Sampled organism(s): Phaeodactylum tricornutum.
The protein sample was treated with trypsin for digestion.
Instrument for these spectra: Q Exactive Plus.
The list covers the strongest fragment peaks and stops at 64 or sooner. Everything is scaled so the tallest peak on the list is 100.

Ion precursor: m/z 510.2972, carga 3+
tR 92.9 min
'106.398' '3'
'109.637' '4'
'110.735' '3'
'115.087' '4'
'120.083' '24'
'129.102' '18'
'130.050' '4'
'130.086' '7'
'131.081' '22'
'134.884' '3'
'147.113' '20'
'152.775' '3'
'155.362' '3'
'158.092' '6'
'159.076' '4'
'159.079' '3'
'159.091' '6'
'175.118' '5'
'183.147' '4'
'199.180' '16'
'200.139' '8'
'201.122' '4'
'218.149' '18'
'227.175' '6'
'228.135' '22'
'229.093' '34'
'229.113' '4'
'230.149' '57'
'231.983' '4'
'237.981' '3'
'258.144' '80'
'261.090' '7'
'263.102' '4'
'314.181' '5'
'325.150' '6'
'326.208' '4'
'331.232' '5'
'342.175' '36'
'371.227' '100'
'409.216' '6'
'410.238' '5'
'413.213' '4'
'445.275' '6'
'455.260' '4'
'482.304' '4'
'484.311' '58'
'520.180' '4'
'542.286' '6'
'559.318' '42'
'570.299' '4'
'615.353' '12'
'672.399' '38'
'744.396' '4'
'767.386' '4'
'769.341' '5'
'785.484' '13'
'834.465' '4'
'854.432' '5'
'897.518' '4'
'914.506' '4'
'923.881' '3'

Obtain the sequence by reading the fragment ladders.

For the precursor at m/z 510.2972 in charge state 3+, the neutral mass is 1527.870 Da.

y series from the C-terminal end, starting value H2O + H+ (19.018):
y1 147.113: +128.095 = K
y2 218.149: +71.036 = A
y3 331.232: +113.083 = L/I
y4 445.275: +114.043 = N
y5 559.318: +114.043 = N
y6 672.399: +113.081 = L/I
y7 785.484: +113.085 = L/I
Gap between the last y ion and the whole peptide (MH+): 743.39 = an unassigned stretch

b series, N-terminal residue first, counted from a proton (1.007):
b1 159.076: +158.069 = T with the terminal +57.02
b2 258.144: +99.068 = V
b3 371.227: +113.083 = L/I
b4 484.311: +113.084 = L/I
b5 615.353: +131.042 = M
b6 744.396: +129.043 = E

Matched to (cam)-TVLIMELINNIAK, 1527.869 Da calc. The mass differences alone cannot distinguish L from I.

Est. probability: 0.90
Interpreted peaks:
y1: 147.113
y2: 218.149
y3: 331.232
y4: 445.275
y5: 559.318
y6: 672.399
y7: 785.484
b1: 159.076
b2: 258.144
b3: 371.227
b4: 484.311
b5: 615.353
b6: 744.396
y1-H2O: 129.102
y1-NH3: 130.086
y2-H2O: 200.139
y2-NH3: 201.122
y5-NH3: 542.286
a1: 131.081
a2: 230.149
LI-CO internal: 199.180
LI internal: 227.175
IN internal: 228.135
NN internal: 229.093
ME internal: 261.090
INN internal: 342.175
NNIA internal: 413.213
LINN internal: 455.260